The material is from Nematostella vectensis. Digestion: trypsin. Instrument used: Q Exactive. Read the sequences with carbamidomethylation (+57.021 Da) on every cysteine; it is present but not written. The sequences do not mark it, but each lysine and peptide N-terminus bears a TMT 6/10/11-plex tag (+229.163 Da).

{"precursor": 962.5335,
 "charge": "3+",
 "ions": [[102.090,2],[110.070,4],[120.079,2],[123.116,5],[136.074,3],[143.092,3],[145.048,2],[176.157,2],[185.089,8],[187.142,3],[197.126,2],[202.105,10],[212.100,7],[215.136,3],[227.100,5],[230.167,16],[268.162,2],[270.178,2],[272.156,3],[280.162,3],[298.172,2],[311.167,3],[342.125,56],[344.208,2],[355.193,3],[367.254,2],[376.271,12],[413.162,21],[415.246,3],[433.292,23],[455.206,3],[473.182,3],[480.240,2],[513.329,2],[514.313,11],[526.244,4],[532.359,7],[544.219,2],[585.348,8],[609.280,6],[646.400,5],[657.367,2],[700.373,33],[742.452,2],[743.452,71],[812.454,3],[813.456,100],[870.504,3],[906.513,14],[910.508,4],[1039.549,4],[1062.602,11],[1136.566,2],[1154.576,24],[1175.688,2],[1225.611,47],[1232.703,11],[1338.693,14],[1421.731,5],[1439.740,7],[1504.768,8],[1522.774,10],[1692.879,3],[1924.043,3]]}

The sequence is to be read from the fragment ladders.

For the precursor at m/z 962.5335 in charge state 3+, the neutral mass is 2884.579 Da.

y series, C-terminal residue first, counted from water plus a proton (19.018):
y1 376.271: +357.253 = K(+229.16)
y2 433.292: +57.021 = G
y3 532.359: +99.067 = V
y4 646.400: +114.041 = N
y5 743.452: +97.052 = P
y6 906.513: +163.061 = Y
y? 1062.602: +156.089 = possibly R, or G + V
y? 1175.688: +113.086 = L/I
y? 1232.703: +57.015 = G
Difference between MH+ and the last y ion: 1652.88 = a gap of unknown composition

Take a proton (1.007) as the start and read the b series from the N-terminus:
b1 344.208: +343.201 = N with the terminal +229.16
b2 415.246: +71.038 = A
b3 514.313: +99.067 = V
b4 585.348: +71.035 = A
b5 700.373: +115.025 = D
b6 813.456: +113.083 = L/I
b7 910.508: +97.052 = P
b8 1039.549: +129.041 = E
b9 1154.576: +115.027 = D
b10 1225.611: +71.035 = A
b11 1338.693: +113.082 = L/I
b12 1439.740: +101.047 = T

Joining the ladders at b 1439.740 and y 1232.703: 214.15 = possibly L/I + T

What the steps support is NAVADLPEDALT{214.15}GL{156.089}YPNVGK; they leave the rest open. L = Leu or Ile.

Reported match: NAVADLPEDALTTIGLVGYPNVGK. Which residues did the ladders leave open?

214.15 = TI (calculated 214.132)
156.089 = VG (calculated 156.090)
Peptide mass: 2884.595 Da (calculated).

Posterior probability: 99%
Matched peaks: 136.074 is immonium Y | 187.142 is int(LT-CO) | 197.126 is int(LT-H2O) | 212.100 is int(PN) | 215.136 is int(LT) | 227.100 is int(PE) | 230.167 is intact tag | 270.178 is int(GLV) | 272.156 is int(TIG) | 311.167 is int(PNV) | 342.125 is int(PED) | 344.208 is b1+ | 376.271 is y1+ | 413.162 is int(PEDA) | 415.246 is b2+ | 433.292 is y2+ | 455.206 is int(DLPE) | 514.313 is b3+ | 526.244 is int(PEDAL) | 532.359 is y3+ | 585.348 is b4+ | 646.400 is y4+ | 700.373 is b5+ | 743.452 is y5+ | 813.456 is b6+ | 906.513 is y6+ | 910.508 is b7+ | 1039.549 is b8+ | 1062.602 is y8+ | 1136.566 is b9-H2O+ | 1154.576 is b9+ | 1175.688 is y9+ | 1225.611 is b10+ | 1232.703 is y10+ | 1338.693 is b11+ | 1421.731 is b12-H2O+ | 1439.740 is b12+ | 1522.774 is b13-H2O+ | 1692.879 is b15-H2O+